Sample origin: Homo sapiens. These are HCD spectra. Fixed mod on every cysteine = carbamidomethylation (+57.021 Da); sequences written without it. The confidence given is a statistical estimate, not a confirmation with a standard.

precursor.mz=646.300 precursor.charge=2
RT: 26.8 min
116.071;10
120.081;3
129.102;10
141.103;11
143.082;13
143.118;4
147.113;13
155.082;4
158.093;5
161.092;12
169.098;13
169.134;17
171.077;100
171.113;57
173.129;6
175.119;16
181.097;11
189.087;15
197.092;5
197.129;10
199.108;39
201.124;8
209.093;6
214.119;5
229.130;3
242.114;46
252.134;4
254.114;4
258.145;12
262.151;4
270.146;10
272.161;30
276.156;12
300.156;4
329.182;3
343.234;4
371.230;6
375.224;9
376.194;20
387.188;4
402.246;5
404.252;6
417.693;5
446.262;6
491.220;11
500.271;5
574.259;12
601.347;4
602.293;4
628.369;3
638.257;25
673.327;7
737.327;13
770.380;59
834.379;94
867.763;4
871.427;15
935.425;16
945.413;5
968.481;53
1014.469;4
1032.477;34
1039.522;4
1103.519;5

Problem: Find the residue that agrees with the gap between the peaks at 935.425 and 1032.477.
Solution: The step is 97.052; proline (P) has residue mass 97.053 and matches it.

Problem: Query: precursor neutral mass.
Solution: 1290.585 Da, which is the difference m/z − 1.00728 multiplied by 2.

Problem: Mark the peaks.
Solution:
* 175.119 = y1+
* 262.151 = y2+
* 376.194 = y3+
* 491.220 = y4+
* 638.257 = y5+
* 737.327 = y6+
* 834.379 = y7+
* 417.693 = y7++
* 935.425 = y8+
* 1032.477 = y9+
* 1103.519 = y10+
* 189.087 = b2+
* 158.093 = y1-NH3+
* 574.259 = y5-CH4SO+
* 673.327 = y6-CH4SO+
* 770.380 = y7-CH4SO+
* 871.427 = y8-CH4SO+
* 968.481 = y9-CH4SO+
* 1014.469 = y9-H2O+
* 1039.522 = y10-CH4SO+
* 171.077 = b2-H2O+
* 242.114 = b3-H2O+
* 161.092 = a2+
* 141.103 = int. AP-CO
* 169.098 = int. AP
* 169.134 = int. PV-CO
* 171.113 = int. PT-CO
* 181.097 = int. PT-H2O
* 197.129 = int. PV
* 199.108 = int. PT
* 252.134 = int. TAP-H2O
* 270.146 = int. TAP

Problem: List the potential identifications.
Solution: STAPTPVM[Oxidation]DNSR (almost certain, 99%)